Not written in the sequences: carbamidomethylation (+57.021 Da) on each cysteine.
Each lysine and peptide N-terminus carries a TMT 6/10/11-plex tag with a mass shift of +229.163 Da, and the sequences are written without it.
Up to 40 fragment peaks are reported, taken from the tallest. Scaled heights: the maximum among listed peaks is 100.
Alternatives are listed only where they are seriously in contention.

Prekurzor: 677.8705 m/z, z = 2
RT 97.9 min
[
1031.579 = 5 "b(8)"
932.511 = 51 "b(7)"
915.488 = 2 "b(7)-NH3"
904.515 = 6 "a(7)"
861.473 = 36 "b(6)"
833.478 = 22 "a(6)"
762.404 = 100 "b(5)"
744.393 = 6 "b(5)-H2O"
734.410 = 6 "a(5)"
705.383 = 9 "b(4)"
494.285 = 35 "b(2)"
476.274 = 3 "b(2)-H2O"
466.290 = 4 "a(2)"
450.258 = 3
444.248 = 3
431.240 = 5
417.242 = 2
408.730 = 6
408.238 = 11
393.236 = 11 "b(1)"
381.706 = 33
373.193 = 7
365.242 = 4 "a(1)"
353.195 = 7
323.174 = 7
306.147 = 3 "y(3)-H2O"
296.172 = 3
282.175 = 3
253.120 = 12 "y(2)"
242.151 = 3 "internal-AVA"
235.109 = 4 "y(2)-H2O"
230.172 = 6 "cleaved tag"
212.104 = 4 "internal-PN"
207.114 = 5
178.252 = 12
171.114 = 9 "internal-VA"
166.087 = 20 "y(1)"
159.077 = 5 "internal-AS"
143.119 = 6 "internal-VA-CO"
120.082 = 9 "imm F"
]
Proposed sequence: YTPNGVAVASF
Match probability: 0.99
Monoisotopic mass: 1353.7132 Da | Precursor error: +9.8 ppm | Matched intensity: 78% | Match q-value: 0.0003 | Protein match: Single-stranded DNA-binding protein (Dhaf_4935, B8G0J3) | Taxon: Desulfitobacterium hafniense

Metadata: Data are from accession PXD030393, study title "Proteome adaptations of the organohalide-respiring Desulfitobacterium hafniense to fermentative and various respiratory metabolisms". The sample material stems from Desulfitobacterium hafniense DCB-2. Sample conditions: strain: DCB-2; material: cells; extract: OFF-Gel peptide fraction; fraction: 03. Protein cleavage by trypsin. Spectra were acquired by HCD fragmentation; the instrument was Orbitrap Fusion Lumos.